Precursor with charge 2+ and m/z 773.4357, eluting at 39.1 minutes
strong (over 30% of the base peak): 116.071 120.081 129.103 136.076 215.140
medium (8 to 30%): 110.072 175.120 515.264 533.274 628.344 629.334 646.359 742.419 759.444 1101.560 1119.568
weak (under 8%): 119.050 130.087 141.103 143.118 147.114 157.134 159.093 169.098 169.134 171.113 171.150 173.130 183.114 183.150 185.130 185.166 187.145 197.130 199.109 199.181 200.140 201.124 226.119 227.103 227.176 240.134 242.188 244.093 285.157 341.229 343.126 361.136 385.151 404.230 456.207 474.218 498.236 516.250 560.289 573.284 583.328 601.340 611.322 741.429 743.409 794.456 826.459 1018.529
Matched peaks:
- 116.071: y1+
- 120.081: immonium F
- 143.118: a2+
- 171.113: b2+
- 173.130: int(IS-CO)
- 183.114: int(IS-H2O)
- 197.130: y2-H2O+
- 199.181: int(LI-CO)
- 201.124: int(IS)
- 215.140: y2+
- 227.176: int(LI)
- 285.157: b3+
- 361.136: int(SGDT)
- 515.264: b5-H2O+
- 516.250: b5-NH3+
- 533.274: b5+
- 628.344: b6-H2O+
- 629.334: b6-NH3+
- 646.359: b6+
- 741.429: b7-H2O+
- 742.419: b7-NH3+
- 759.444: b7+
- 1018.529: b10+
- 1101.560: b11-H2O+
- 1119.568: b11+
Hits:
1) IGNFTLISGDTIVVP [99%]
Modified residues: none
Monoisotopic mass: 1544.8450 Da
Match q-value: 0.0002
From protein: Uncharacterized protein (NITMOv2_3415, A0A0K2GGR2)
Organism: Nitrospira moscoviensis
Order not shown by the fragments: I1-G2, F4-T5, S8-D10, I12-V13

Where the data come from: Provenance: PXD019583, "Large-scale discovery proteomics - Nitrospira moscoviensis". The biological source of the sample is Nitrospira moscoviensis. The protease used was trypsin. For these measurements the instrument was Q Exactive.